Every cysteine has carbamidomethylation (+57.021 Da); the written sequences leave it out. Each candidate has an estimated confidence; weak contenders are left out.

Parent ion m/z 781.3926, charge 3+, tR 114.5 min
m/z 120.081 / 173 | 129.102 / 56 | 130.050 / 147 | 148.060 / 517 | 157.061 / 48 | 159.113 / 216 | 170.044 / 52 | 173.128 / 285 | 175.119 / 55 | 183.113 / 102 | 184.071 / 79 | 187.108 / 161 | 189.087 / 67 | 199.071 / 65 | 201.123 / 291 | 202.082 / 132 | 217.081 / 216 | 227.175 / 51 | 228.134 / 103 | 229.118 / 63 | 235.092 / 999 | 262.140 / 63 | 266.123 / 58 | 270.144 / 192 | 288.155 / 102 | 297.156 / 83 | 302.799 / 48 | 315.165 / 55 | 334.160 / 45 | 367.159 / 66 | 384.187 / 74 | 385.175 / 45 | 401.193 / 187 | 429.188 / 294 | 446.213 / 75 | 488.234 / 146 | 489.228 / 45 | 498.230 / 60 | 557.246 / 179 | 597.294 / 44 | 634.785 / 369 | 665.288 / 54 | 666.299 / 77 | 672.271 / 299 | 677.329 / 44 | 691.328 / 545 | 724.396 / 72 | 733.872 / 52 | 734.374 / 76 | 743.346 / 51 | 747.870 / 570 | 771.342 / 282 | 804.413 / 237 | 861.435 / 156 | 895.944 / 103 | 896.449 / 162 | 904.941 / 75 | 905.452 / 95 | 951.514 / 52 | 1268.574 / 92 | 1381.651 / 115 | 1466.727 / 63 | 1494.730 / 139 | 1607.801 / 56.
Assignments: 120.08 imm F, 130.05 y1-H2O, 148.06 y1, 159.11 internal SV-CO, 173.13 internal VT-CO, 183.11 internal VT-H2O, 184.07 internal NS-H2O, 187.11 internal SV, 201.12 internal VT, 202.08 internal NS, 217.08 y2-H2O, 227.18 internal II, 228.13 internal IN, 229.12 internal DI, 235.09 y2, 266.12 internal HQ, 270.14 internal SVT-H2O, 288.16 internal SVT, 297.16 internal INS-H2O, 315.17 internal INS, 334.16 y3, 401.19 a4, 429.19 b4, 498.23 internal PRED, 557.25 b5, 634.79 b11++, 672.27 b6, 691.33 b12++, 724.40 internal PREDII, 743.35 a7, 747.87 b13++, 771.34 b7, 804.41 b14++, 861.44 b15++, 895.94 b16-H2O++, 896.45 b16-H2O++ isotope, 904.94 b16++, 1268.57 b11, 1381.65 b12, 1466.73 a13, 1494.73 b13, 1607.80 b14
Interpretation: SGFHQDVPREDIIINSVTVSE
Assignment confidence: 0.99
PTMs: none
Molecular formula: C101H160N28O36
Precursor mass error: +0.4 ppm
Bond coverage: 13 of 20
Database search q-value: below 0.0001
From protein: Peptidyl-prolyl cis-trans isomerase (ppiB, B4F1M7)
Residues: 144-164
Protein's organism: Proteus mirabilis
Stretches of unproven order: S1-H4, P8-D11, V17-T18

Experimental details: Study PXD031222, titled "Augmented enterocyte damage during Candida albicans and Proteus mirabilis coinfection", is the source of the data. Species in the dataset: Candida albicans and Proteus mirabilis HI4320. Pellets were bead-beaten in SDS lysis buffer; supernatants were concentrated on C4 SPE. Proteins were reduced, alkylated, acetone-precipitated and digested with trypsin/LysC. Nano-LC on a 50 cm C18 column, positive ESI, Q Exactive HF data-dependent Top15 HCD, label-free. Experimental condition: strain: HI4320; medium: KBM cell culture medium; treatment: none (unconditioned medium); time: 5 h. Peptides were produced with trypsin as the protease. The instrument in this experiment was Q Exactive HF.